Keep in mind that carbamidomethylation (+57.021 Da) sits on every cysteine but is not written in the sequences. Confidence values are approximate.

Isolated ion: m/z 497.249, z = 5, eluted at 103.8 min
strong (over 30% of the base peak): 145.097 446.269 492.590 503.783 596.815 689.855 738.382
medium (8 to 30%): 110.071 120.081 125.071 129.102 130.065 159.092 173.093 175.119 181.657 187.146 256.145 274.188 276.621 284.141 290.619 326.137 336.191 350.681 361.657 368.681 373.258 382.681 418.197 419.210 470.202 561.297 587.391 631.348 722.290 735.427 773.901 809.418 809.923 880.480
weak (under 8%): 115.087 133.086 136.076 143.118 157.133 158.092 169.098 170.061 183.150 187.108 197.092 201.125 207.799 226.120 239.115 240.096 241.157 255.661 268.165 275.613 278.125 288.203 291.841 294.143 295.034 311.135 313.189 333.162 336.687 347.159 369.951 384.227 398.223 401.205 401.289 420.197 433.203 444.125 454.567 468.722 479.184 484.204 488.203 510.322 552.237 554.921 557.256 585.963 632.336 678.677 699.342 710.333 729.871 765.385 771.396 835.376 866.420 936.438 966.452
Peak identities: Imm-H 110.071; a2 145.097; y1-17 158.092; Imm-W 159.092; int(AP) 169.098; b2 173.093; y1 175.119; int(PGA) 226.120; int(TH) 239.115; y4^2+ 255.661; int(PW-28) 256.145; b3-18 268.165; y2 274.188; int(PW) 284.141; y9^3+ 336.191; y3 373.258; b8^2+ 433.203; y8^2+ 446.269; b9^2+ 468.722; int(PWAD) 470.202; int(HGM[Oxidation]H) 479.184; y13^3+ 492.590; y9^2+ 503.783; y4 510.322; y10^2+ 561.297; y11^2+ 596.815; y12^2+ 689.855; y19^3+ 699.342; b7-18 710.333; y13-17^2+ 729.871; y7 735.427; y13^2+ 738.382; y14-17^2+ 765.385; y14^2+ 773.901; y15^2+ 809.418; y15^2+ 13C 809.923; b9 936.438
Proposed peptide: TAITHGM[Oxidation]HAAPWADDRPGAHVVR
Probability correct: 99%
Modifications: oxidation on M7
Molecular formula: C107H164N36O31S
Matched intensity: 63%
Observed mass: 2481.209 Da

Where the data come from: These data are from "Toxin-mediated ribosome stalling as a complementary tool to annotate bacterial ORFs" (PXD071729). In terms of species, the sample is from Mycobacterium tuberculosis H37Rv. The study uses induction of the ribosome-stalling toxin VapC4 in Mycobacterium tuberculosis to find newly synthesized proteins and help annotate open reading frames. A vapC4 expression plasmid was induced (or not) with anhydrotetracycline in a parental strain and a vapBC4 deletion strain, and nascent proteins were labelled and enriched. Proteolytic enzyme: trypsin. Note that the instrument was Orbitrap Eclipse.